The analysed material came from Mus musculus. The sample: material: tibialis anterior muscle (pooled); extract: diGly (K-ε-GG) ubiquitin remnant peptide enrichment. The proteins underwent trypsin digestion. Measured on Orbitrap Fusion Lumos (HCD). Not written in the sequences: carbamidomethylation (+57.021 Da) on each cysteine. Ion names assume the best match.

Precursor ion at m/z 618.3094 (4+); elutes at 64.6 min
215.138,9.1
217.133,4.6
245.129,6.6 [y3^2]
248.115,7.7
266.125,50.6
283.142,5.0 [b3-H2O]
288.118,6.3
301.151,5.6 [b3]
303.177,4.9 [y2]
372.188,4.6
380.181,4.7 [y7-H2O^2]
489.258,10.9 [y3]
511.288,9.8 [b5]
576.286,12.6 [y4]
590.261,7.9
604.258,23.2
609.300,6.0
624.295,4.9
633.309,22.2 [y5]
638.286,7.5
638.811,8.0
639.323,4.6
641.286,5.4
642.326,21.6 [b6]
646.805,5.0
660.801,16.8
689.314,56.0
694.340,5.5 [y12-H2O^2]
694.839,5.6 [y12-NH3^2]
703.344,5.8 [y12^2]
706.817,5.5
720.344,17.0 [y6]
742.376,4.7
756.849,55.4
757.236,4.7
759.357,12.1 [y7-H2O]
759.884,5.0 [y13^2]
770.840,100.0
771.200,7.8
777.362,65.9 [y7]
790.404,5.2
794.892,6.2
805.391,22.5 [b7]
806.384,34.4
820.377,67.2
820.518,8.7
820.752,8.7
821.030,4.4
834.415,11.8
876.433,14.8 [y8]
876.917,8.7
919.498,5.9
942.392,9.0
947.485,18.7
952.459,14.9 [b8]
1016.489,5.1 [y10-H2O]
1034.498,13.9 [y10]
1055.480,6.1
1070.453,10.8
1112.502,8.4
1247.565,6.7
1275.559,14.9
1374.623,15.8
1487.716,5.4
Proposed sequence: GKDPLMYFIEK[GG]SAVGSGSWQR (0.99)
Modified residues: a diglycine remnant of ubiquitin on K11 | Molecular formula: C110H168N30O33S | Monoisotopic mass: 2469.2111 Da | Precursor error: -1.0 ppm | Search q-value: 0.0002 | Source protein: Myomesin 2 (Myom2, Q14BI5) | Location: 538-558 | Species: Mus musculus | Observed mass: 2469.208 Da | Order taken from the database: G1-D3, P4-L5, E10-K11, S12-A13, Q20-R21